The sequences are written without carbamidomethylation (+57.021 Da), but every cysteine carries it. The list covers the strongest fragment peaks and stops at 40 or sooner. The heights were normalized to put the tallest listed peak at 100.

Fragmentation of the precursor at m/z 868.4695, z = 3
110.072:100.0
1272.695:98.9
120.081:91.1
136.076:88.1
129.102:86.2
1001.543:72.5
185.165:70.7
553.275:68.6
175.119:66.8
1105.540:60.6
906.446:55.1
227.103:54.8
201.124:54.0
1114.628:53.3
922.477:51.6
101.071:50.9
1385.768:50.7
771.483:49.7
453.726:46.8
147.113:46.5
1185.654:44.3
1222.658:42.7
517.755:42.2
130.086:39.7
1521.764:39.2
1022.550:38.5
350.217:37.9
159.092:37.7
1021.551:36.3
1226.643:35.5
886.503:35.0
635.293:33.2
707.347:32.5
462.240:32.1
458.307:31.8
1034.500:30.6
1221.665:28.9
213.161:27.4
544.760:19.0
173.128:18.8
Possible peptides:
* LVHNNEAQQAIISALDDANKGIIR	0.99
Formula: C111H187N35O37; Source protein: Outer dynein arm-docking complex subunit 4 (ODAD4, Q96NG3); Location: 469-492; Organism: Homo sapiens; Residues the ladder does not order: L1-V2, N4-E6, A7-Q8, A18-K20, G21-I23
Ions assigned: 175.119 y1+ | 458.307 y4+ | 771.483 y7+ | 886.503 y8+ | 1001.543 y9+ | 1114.628 y10+ | 1185.654 y11+ | 1272.695 y12+ | 1385.768 y13+ | 213.161 b2+ | 350.217 b3+ | 707.347 b6+ | 906.446 b8+ | 453.726 b8++ | 1034.500 b9+ | 517.755 b9++ | 1105.540 b10+ | 553.275 b10++ | 544.760 b10-NH3++ | 185.165 a2+ | 173.128 int IS-CO | 201.124 int IS | 101.071 immonium Q | 110.072 immonium H

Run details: Sampled organism(s): Homo sapiens. Recorded for this sample: material: ejaculated spermatozoa. Protein cleavage by trypsin. Method used for fragmentation: HCD.